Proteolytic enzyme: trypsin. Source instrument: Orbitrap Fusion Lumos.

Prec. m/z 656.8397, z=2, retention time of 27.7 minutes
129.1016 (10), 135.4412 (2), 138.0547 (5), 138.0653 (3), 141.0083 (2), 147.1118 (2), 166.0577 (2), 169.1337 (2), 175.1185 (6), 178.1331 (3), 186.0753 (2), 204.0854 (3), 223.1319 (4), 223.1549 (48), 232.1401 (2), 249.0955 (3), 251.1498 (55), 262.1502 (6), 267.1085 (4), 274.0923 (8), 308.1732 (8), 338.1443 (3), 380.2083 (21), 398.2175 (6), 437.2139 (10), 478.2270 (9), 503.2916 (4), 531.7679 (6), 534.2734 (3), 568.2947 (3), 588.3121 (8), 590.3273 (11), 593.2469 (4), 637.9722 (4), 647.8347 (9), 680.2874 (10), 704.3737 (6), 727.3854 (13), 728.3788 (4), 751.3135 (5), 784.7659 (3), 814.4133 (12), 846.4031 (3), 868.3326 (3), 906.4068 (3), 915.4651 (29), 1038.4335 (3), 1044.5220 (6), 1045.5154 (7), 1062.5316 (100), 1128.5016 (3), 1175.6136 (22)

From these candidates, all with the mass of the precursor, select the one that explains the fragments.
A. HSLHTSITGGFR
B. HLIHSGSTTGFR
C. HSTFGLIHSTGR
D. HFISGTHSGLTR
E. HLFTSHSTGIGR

E

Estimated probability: 99%
Ions assigned:
- 175.12: y1
- 223.15: a2
- 232.14: y2
- 251.15: b2
- 380.21: b3-H2O
- 398.22: b3
- 503.29: y5
- 531.77: y10²⁺
- 568.29: b5-H2O
- 588.31: y11²⁺
- 590.33: y6
- 647.83: precursor-H2O²⁺
- 727.39: y7
- 814.41: y8
- 915.47: y9
- 1044.52: y10-H2O
- 1045.52: y10-NH3
- 1062.53: y10
- 1175.61: y11